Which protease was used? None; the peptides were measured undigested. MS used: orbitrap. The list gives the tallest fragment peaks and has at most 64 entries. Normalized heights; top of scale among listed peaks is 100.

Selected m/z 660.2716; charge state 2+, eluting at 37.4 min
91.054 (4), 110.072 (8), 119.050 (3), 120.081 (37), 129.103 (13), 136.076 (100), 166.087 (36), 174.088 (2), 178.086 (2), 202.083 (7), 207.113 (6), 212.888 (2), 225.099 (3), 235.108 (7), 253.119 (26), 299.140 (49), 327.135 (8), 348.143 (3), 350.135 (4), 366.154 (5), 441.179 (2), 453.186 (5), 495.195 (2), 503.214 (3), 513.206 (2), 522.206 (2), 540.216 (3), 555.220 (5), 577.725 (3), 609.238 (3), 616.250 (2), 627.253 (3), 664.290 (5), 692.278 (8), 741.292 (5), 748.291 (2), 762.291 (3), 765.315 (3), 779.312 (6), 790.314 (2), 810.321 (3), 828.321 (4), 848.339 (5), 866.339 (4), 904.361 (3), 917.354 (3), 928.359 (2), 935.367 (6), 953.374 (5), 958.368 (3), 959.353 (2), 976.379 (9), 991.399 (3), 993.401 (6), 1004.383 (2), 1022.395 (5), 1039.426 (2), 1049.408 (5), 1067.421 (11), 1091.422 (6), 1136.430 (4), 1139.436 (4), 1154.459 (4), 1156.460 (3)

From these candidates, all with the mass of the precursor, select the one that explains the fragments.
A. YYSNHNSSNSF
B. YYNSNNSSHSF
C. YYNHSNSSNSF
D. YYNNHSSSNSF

YYNNHSSSNSF, option D. Matched b and y ions stand at 11 for A, 9 for B, 12 for C and 15 for D.

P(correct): 0.99
Annotated peaks: {"Y immonium": 136.076, "a2": 299.140, "F immonium": 120.081, "y1": 166.087, "y2": 253.119, "b9": 1067.421, "y9-17": 976.379, "H immonium": 110.072, "b2": 327.135, "b5": 692.278, "SN internal": 202.083, "y2-18": 235.108, "b6": 779.312, "y9": 993.401, "b8-18": 935.367, "b4": 555.220, "b7-18": 848.339, "b9-18": 1049.408, "NNHS internal": 453.186, "NNH internal": 366.154, "b8": 953.374, "b10": 1154.459, "b10-18": 1136.430, "y10-17": 1139.436, "y3-17": 350.135, "b7": 866.339, "b6-17": 762.291, "b10^2+": 577.725, "y7": 765.315, "y10": 1156.460, "HS internal": 225.099, "SN-28 internal": 174.088, "y7-17": 748.291, "b3": 441.179, "a9": 1039.426}